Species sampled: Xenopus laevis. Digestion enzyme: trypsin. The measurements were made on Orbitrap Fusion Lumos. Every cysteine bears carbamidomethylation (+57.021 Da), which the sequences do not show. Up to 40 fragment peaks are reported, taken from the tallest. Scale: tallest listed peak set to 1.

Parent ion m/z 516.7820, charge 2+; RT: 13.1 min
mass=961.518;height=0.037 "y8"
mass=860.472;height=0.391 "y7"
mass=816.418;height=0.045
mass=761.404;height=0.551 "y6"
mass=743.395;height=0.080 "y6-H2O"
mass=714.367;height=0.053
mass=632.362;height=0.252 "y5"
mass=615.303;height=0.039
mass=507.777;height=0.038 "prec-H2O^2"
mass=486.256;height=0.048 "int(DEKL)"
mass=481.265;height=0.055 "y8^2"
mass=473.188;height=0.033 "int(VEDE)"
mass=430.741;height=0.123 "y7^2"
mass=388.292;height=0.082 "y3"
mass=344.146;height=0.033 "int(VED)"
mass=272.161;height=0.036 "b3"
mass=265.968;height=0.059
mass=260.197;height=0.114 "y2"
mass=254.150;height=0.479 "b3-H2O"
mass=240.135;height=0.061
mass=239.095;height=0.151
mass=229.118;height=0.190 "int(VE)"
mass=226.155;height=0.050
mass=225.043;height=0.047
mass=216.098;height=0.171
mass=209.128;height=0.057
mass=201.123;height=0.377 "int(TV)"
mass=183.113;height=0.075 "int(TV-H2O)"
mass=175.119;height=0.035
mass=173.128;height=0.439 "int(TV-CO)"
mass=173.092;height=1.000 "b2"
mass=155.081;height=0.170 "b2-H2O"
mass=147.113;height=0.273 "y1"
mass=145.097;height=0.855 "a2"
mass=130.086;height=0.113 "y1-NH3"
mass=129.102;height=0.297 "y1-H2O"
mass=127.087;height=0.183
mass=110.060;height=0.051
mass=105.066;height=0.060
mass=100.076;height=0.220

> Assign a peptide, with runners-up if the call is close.
ATVEDEKLK (confidence 99%)

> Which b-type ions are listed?
b2 and b3.

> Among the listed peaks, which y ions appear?
y1, y2, y3, y5, y6, y7 and y8.

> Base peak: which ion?
The signal at m/z 173.092 is annotated b2: the first 2 residues (AT), charge 1+.